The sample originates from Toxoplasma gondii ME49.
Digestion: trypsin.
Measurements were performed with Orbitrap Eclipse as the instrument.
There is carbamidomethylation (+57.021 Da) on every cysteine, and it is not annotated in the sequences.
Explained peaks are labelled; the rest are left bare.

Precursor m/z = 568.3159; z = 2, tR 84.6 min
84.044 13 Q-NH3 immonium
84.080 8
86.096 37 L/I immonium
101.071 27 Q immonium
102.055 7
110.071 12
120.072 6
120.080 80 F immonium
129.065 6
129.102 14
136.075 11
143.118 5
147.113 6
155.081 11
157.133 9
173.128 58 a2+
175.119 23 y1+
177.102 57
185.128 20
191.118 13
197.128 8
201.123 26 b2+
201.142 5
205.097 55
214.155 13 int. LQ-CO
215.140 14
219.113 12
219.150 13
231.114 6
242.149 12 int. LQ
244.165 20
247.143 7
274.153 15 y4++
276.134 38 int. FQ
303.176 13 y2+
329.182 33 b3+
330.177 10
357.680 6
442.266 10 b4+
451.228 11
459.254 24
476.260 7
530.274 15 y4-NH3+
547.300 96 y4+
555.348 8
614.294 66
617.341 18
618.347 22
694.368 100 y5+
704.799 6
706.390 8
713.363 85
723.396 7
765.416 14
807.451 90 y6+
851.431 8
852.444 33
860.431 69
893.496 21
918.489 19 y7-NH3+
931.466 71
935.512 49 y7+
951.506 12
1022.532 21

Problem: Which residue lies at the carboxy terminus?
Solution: Arginine (R)

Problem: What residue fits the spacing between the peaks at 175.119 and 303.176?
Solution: Spacing 128.057 -> glutamine (Q), residue mass 128.059.

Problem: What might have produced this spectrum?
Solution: SLQLFPFQR
Chance of being right: 0.99
Runners-up: n/a

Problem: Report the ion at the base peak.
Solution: m/z 694.368 is labelled y5+, which refers to the last 5 residues (FPFQR), charge 1+.